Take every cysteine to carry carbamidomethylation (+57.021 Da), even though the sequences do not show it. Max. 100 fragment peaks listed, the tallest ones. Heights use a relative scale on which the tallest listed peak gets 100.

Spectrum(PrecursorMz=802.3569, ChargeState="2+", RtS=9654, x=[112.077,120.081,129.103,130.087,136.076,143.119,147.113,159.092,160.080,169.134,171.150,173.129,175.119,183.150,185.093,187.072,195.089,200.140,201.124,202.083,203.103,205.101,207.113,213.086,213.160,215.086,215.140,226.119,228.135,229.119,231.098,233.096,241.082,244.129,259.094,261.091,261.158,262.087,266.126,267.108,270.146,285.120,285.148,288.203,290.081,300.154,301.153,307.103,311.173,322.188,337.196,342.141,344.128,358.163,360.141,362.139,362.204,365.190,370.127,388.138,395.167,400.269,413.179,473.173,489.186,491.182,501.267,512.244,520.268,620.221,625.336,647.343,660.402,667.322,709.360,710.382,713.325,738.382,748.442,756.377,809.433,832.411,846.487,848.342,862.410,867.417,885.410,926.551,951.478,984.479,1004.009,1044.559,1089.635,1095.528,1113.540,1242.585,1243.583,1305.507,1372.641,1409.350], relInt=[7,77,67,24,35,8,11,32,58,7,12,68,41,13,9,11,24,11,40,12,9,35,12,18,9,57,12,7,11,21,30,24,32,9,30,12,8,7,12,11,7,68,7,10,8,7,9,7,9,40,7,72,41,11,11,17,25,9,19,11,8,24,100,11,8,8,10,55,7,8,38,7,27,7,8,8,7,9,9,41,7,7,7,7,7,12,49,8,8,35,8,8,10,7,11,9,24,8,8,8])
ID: MTEEEVEMLVAGHE
ID confidence: 0.99
Mods: none
Chemical formula: C66H106N16O26S2
Monoisotopic mass: 1602.6906 Da
Mass error: +5.4 ppm
Matched intensity: 41%
Backbone bonds with an ion: 11 of 13
Source protein: Myosin light polypeptide 6 (MYL6, P60660)
Protein's organism: Homo sapiens
Observed mass: 1602.699 Da
What each peak is:
285.120: y2
342.141: y3
413.179: y4
512.244: y5
625.336: y6
756.377: y7
885.410: y8
984.479: y9
1113.540: y10
1242.585: y11
233.096: b2
362.139: b3
491.182: b4
620.221: b5
848.342: b7
267.108: y2-H2O
395.167: y4-H2O
867.417: y8-H2O
1095.528: y10-H2O
215.086: b2-H2O
344.128: b3-H2O
473.173: b4-H2O
205.101: a2
228.135: internal-VAG
266.126: internal-AGH
358.163: internal-EEV
360.141: internal-TEE
370.127: internal-EEE-H2O
388.138: internal-EEE
489.186: internal-TEEE

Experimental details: Organism of origin: Homo sapiens. Sample details: material: colon mucosa biopsy (sigmoid); clinical group: healthy control; method: nanoLC C18, Q Exactive Plus, positive DDA, label-free. Peptide fragmentation: HCD.